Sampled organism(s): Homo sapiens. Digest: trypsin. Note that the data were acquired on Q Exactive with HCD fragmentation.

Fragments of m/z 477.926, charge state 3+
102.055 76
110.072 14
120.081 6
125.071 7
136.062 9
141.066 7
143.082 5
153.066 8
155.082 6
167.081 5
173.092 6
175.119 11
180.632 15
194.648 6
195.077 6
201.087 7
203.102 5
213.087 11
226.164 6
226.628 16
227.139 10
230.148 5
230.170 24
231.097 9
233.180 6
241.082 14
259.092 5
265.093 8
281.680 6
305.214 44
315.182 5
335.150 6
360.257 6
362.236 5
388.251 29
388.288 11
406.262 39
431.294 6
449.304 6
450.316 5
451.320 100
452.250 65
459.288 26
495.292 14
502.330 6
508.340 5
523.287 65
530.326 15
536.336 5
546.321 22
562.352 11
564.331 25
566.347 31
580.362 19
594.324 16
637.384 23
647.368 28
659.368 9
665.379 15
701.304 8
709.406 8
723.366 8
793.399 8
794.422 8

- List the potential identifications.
  [TMTpro]-M[Oxidation]AAEEEK[TMTpro]
Confidence: 0.99

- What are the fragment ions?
  - 451.32: y1
- 102.06: imm. E
- 523.29: b2
- 452.25: b1
- 305.21: cleaved tag
- 459.29: b2-64
- 580.36: y2
- 594.32: b3
- 530.33: b3-64
- 495.29: a2
- 562.35: y2-18
- 659.37: b4-64
- 709.41: y3
- 723.37: b4
- 281.68: y2-18(2+)
- 226.16: y1(2+)